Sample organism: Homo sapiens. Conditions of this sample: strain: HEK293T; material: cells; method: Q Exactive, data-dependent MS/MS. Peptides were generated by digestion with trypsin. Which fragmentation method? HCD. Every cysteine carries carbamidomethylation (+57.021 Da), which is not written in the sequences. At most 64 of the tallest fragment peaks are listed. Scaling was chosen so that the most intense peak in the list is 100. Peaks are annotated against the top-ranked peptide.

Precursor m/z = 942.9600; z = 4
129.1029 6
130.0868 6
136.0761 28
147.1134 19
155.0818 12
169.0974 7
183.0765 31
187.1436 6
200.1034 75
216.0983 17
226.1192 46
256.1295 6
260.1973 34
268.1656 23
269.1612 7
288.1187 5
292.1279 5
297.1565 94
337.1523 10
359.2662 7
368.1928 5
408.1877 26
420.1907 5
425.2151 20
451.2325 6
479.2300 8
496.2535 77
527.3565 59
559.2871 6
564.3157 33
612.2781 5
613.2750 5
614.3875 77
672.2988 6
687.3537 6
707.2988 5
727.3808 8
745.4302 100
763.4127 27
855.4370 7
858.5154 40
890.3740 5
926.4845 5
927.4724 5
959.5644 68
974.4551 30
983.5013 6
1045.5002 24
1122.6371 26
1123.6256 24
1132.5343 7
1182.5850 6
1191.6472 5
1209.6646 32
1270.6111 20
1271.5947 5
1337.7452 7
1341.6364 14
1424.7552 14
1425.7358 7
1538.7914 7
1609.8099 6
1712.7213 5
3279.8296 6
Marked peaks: 129.10 is y1-H2O, 130.09 is y1-NH3, 136.08 is imm(Y), 147.11 is y1, 155.08 is internal PG, 169.10 is internal AP, 183.08 is b2-NH3, 200.10 is b2, 216.10 is internal QS, 226.12 is internal QP, 256.13 is internal SPA, 260.20 is y2, 268.17 is internal PGI, 269.16 is a3, 288.12 is internal SAE, 297.16 is b3, 337.15 is b4-NH3, 359.27 is y3, 408.19 is b5-NH3, 425.22 is b5, 451.23 is internal PGAAPG, 479.23 is b6-NH3, 496.25 is b6, 527.36 is y5, 614.39 is y6, 745.43 is y7, 763.41 is b9, 858.52 is y8, 926.48 is b10, 959.56 is y9, 1122.64 is y10, 1191.65 is y11-H2O, 1209.66 is y11, 1270.61 is b13, 1341.64 is b14, 1424.76 is y13, 1538.79 is y14
Interpretation: AQPGAAPGIYQ(deam)QSAEASSSQGTAANSQSYTIMSPAVLK
ID confidence: uncertain, 45%
Competing matches: AQPGAAPGIYQQ(deam)SAEASSSQGTAANSQSYTIMSPAVLK (uncertain, 45%)
Taxon: Homo sapiens